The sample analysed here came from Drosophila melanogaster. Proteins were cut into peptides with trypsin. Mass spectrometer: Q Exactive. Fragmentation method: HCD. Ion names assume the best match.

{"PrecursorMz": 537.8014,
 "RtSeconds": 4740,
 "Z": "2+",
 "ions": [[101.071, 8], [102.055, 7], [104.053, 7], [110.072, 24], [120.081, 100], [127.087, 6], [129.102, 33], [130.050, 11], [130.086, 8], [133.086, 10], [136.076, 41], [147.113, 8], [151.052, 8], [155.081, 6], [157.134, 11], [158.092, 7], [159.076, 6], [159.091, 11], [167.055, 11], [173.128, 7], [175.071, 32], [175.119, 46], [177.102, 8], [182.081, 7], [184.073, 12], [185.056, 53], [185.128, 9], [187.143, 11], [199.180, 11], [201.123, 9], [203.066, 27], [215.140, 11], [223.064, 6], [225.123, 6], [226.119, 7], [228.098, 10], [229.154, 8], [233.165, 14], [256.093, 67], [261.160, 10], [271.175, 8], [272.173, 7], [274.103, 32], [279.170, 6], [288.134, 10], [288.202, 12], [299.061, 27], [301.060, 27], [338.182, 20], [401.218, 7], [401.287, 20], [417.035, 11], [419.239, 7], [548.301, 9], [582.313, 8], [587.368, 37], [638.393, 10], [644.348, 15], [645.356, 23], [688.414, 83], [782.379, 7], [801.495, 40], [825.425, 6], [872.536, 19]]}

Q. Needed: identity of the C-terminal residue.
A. R, that is, arginine.

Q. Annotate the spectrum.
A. 157.134 = internal AL-CO; 158.092 = y(1)-NH3; 159.076 = internal SA; 159.091 = immonium W; 175.071 = a(2); 175.119 = y(1); 185.056 = b(2)-H2O; 185.128 = internal AL; 187.143 = internal LT-CO; 203.066 = b(2); 215.140 = internal LT; 256.093 = b(3)-H2O; 271.175 = y(2)-NH3; 274.103 = b(3); 288.134 = internal TW; 288.202 = y(2); 401.218 = internal LTW; 401.287 = y(3); 587.368 = y(4); 688.414 = y(5); 801.495 = y(6); 872.536 = y(7)

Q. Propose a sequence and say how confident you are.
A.
  DSALTWLLR - 99%